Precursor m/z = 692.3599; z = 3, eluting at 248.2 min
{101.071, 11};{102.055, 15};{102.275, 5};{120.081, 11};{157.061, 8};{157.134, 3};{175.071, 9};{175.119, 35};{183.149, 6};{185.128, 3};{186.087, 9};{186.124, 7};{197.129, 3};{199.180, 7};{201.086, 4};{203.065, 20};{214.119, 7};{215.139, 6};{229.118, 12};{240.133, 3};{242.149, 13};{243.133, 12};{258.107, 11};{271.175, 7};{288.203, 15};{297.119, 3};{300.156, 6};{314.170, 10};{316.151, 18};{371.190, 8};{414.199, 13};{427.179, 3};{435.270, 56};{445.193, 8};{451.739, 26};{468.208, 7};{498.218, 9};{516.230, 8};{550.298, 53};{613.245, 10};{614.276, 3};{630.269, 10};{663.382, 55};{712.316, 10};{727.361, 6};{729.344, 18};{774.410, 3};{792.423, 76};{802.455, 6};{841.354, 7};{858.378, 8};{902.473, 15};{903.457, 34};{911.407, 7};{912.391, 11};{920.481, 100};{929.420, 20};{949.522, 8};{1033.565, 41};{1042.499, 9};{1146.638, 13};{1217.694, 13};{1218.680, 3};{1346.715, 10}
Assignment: SDLEANVEALIQEIDFLR, 99%
Modifications: none
Monoisotopic mass: 2074.0582 Da
Precursor mass error: -0.2 ppm
Explained intensity: 93%
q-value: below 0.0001
Interpreted peaks: y(1) = 175.119 | y(2) = 288.203 | y(3) = 435.270 | y(4) = 550.298 | y(5) = 663.382 | y(6) = 792.423 | y(7) = 920.481 | y(8) = 1033.565 | y(9) = 1146.638 | y(10) = 1217.694 | y(11) = 1346.715 | b(2) = 203.065 | b(3) = 316.151 | b(4) = 445.193 | b(5) = 516.230 | b(6) = 630.269 | b(7) = 729.344 | b(8) = 858.378 | b(9) = 929.420 | b(10) = 1042.499 | y(2)-NH3 = 271.175 | y(6)-H2O = 774.410 | y(7)-H2O = 902.473 | y(7)-NH3 = 903.457 | y(7)-H2O^2 = 451.739 | b(4)-H2O = 427.179 | b(5)-H2O = 498.218 | b(6)-NH3 = 613.245 | b(7)-NH3 = 712.316 | b(8)-NH3 = 841.354 | b(9)-H2O = 911.407 | b(9)-NH3 = 912.391 | a(2) = 175.071 | int AL-CO = 157.134 | int AL = 185.128 | int AN = 186.087 | int NV-CO = 186.124 | int EA = 201.086 | int NV = 214.119 | int LE-CO = 215.139 | int DL = 229.118 | int IQ = 242.149 | int LE = 243.133 | int QE = 258.107 | int VEA = 300.156 | int LEA = 314.170 | int IQE = 371.190 | int EANV = 414.199 | Imm-Q = 101.071 | Imm-E = 102.055 | Imm-F = 120.081

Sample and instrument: The sample derives from Homo sapiens. Recorded for this sample: material: tumor tissue; clinical group: adamantinomatous craniopharyngioma. The enzyme used for digestion was trypsin. These are HCD spectra acquired on Q Exactive Plus.